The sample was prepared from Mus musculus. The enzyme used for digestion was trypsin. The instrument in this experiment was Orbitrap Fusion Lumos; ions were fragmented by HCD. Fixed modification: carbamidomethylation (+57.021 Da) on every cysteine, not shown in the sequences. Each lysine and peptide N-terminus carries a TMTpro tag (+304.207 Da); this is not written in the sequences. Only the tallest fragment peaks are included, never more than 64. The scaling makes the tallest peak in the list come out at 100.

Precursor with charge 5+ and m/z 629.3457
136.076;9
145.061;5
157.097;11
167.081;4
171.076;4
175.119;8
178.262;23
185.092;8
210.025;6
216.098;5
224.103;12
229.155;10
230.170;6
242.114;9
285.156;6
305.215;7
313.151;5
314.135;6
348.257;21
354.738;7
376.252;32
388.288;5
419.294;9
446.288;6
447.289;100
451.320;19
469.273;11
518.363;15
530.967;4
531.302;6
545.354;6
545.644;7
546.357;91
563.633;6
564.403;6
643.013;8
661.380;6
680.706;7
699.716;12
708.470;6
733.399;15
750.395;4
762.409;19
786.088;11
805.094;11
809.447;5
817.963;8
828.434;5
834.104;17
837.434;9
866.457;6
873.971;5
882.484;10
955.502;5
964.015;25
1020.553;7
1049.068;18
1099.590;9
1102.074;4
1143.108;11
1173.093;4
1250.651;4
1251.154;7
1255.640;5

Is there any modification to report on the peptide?
None to report.

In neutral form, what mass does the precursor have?
The m/z less the proton mass (1.00728), all multiplied by 5, is 3141.692 Da.

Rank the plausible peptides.
AAVPSGASTGIYEALELRDNDKTR (prob. 99%)

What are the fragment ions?
136.076 [Imm-Y] | 145.061 [int. SG] | 157.097 [int. PS-28] | 167.081 [int. PS-18] | 175.119 [y1] | 185.092 [int. PS] | 216.098 [int. SGA] | 224.103 [int. PSG-18] | 242.114 [int. PSG] | 305.215 [tag ion] | 313.151 [int. PSGA] | 348.257 [a1] | 354.738 [y3(2+)] | 376.252 [b1] | 419.294 [a2] | 447.289 [b2] | 469.273 [y5(2+)] | 518.363 [a3] | 545.644 [y11(3+)] | 546.357 [b3] | 643.013 [y13(3+)] | 661.380 [y8(2+)] | 680.706 [y14(3+)] | 699.716 [y15(3+)] | 708.470 [y3] | 733.399 [y16(3+)] | 762.409 [y17(3+)] | 786.088 [y18(3+)] | 805.094 [y19(3+)] | 809.447 [y11-17(2+)] | 817.963 [y11(2+)] | 834.104 [y20(3+)] | 866.457 [y21(3+)] | 873.971 [y12-17(2+)] | 882.484 [y12(2+)] | 955.502 [y13-17(2+)] | 964.015 [y13(2+)] | 1020.553 [y14(2+)] | 1049.068 [y15(2+)] | 1099.590 [y16(2+)] | 1143.108 [y17(2+)] | 1250.651 [y20(2+)] | 1251.154 [y20(2+) iso1]

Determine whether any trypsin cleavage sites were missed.
2, located after R18 and K22.

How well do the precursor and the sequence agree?
The calculated m/z equals 629.3456; accordingly, the error equals +0.2 ppm.

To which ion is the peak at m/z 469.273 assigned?
The peak at m/z 469.273 is assigned to y5(2+), which represents the last 5 residues (NDKTR), charge 2+.